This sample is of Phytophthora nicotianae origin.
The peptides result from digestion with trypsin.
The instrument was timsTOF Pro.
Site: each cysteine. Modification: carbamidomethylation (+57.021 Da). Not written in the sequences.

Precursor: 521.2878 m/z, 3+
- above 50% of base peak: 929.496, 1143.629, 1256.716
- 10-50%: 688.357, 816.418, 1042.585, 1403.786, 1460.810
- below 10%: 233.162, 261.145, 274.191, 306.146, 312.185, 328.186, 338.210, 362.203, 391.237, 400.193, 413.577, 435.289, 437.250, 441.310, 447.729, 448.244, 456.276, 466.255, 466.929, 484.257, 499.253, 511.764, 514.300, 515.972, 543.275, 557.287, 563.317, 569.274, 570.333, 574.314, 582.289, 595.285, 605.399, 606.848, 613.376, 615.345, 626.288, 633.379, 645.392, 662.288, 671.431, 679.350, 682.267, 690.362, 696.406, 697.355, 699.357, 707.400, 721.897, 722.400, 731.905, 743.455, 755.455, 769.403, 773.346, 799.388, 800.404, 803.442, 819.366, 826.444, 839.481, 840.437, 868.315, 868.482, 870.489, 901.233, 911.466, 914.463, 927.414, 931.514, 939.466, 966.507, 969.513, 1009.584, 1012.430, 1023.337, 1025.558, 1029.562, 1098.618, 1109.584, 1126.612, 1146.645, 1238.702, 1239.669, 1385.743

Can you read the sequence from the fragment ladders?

Charge 3+ and m/z 521.2878 put the neutral mass of the precursor at 1560.842 Da.

y fragments, read from the C-terminus, starting with one water and one proton (19.018):
y2 274.191: +255.173 = a mass that would fit R + V
y3 437.250: +163.059 = Y
y4 574.314: +137.064 = H
y5 688.357: +114.043 = N
y6 816.418: +128.061 = Q
y7 929.496: +113.078 = L/I
y8 1042.585: +113.089 = L/I
y9 1143.629: +101.044 = T
y10 1256.716: +113.087 = L/I
y11 1403.786: +147.070 = F
y12 1460.810: +57.024 = G
The gap from the last y ion to the whole peptide (MH+) is 101.04, which corresponds to T

Combined: TGFLTLLQNHY(255.173 Da). These steps give only the mass of each gap. L stands for leucine or isoleucine, which have the same mass.

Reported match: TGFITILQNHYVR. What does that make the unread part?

255.173 = VR (calculated 255.170)
Peptide mass: 1560.841 Da (calculated).

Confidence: secure
Fragment annotation: 274.19 (y2); 437.25 (y3); 574.31 (y4); 688.36 (y5); 816.42 (y6); 929.50 (y7); 1042.59 (y8); 1143.63 (y9); 1256.72 (y10); 1403.79 (y11); 1460.81 (y12); 306.15 (b3); 563.32 (b10++); 557.29 (y4-NH3); 799.39 (y6-NH3); 400.19 (y6-NH3++); 1025.56 (y8-NH3); 1126.61 (y9-NH3); 1238.70 (y10-H2O); 721.90 (y12-H2O++); 722.40 (y12-NH3++); 615.35 (b6-H2O); 441.31 (int. ITIL)